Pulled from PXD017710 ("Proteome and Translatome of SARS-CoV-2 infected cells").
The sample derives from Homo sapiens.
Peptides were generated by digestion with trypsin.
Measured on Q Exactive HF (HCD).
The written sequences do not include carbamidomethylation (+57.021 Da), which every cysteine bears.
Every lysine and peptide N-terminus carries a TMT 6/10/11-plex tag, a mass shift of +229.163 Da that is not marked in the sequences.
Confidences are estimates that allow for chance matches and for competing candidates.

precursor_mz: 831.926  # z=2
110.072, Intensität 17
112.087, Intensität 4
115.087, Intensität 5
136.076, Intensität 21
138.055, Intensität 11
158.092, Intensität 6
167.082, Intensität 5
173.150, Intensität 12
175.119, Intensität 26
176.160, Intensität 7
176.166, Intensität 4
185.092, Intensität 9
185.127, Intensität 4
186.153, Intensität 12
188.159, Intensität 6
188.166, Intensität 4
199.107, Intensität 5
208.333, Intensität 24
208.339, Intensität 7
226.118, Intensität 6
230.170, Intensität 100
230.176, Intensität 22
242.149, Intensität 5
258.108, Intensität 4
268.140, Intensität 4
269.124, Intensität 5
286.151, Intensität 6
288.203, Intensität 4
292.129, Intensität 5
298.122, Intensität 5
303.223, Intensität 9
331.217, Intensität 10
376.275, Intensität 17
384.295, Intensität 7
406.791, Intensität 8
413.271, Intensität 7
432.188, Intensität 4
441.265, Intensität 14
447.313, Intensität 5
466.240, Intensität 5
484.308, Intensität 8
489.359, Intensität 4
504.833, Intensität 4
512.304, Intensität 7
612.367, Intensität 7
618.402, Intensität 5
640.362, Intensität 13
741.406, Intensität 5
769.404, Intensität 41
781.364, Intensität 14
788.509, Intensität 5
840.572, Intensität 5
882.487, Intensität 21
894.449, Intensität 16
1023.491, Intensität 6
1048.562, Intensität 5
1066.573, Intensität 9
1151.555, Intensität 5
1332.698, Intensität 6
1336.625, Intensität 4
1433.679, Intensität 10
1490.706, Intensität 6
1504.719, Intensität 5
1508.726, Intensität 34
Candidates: {"PNAQELPSMYQR": 0.99}
Mods: only the fixed ones; Elemental formula: C69[13C]4H116N19[15N]O22S; Intensity explained: 51%; Bonds covered: 9 of 11; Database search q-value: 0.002; Species: Homo sapiens; Residues the ladder does not order: P7-S8, Y10-Q11
Annotated peaks: 175.119 -> y1, 466.240 -> y3, 781.364 -> y6, 894.449 -> y7, 1023.491 -> y8, 1151.555 -> y9, 1336.625 -> y11, 441.265 -> b2, 512.304 -> b3, 640.362 -> b4, 769.404 -> b5, 882.487 -> b6, 1066.573 -> b8, 158.092 -> y1-NH3, 286.151 -> y2-NH3, 1048.562 -> b8-H2O, 413.271 -> a2, 484.308 -> a3, 612.367 -> a4, 741.406 -> a5, 112.087 -> imm R-NH3, 136.076 -> imm Y, 230.170 -> intact tag